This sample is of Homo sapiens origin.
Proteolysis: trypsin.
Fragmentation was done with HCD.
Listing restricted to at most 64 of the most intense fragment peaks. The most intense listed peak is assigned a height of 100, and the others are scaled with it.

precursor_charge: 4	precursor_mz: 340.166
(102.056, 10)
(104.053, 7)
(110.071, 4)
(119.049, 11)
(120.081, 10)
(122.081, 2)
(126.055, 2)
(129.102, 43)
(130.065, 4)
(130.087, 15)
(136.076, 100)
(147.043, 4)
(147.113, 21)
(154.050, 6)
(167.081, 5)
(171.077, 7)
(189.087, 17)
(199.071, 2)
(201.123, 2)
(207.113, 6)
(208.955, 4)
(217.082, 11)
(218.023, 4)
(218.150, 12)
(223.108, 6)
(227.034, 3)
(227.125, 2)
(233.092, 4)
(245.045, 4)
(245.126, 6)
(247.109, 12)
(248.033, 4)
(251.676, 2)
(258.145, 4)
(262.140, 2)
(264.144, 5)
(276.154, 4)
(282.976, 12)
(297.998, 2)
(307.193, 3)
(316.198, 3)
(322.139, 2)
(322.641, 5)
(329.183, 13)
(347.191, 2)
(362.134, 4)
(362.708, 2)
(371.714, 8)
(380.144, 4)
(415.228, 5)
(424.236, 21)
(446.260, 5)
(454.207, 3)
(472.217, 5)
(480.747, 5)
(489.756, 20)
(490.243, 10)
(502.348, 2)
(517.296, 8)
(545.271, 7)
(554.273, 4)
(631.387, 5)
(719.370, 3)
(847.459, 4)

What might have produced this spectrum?
YSEMSEEKRAK
Certainty: 0.99

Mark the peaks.
147.113 is y1, 218.150 is y2, 502.348 is y4, 251.676 is y4(2+), 631.387 is y5, 316.198 is y5(2+), 847.459 is y7, 424.236 is y7(2+), 489.756 is y8(2+), 554.273 is y9(2+), 380.144 is b3, 129.102 is y1-H2O, 130.087 is y1-NH3, 201.123 is y2-NH3, 307.193 is y5-H2O(2+), 371.714 is y6-H2O(2+), 415.228 is y7-H2O(2+), 480.747 is y8-H2O(2+), 545.271 is y9-H2O(2+), 233.092 is b2-H2O, 362.134 is b3-H2O, 223.108 is a2, 189.087 is SE-CO internal, 199.071 is SE-H2O internal, 217.082 is SE internal, 258.145 is EK internal, 102.056 is immonium E, 104.053 is immonium M, 136.076 is immonium Y

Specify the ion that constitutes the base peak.
The ion immonium Y accounts for m/z 136.076: the immonium ion of tyrosine.

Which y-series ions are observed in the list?
y1, y2, y4, y5, y7, y8 and y9.

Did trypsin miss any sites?
Number missed: 2, directly after K8 and R9.

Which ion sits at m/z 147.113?
The m/z 147.113 peak is y1, meaning the last residue (K), charge 1+.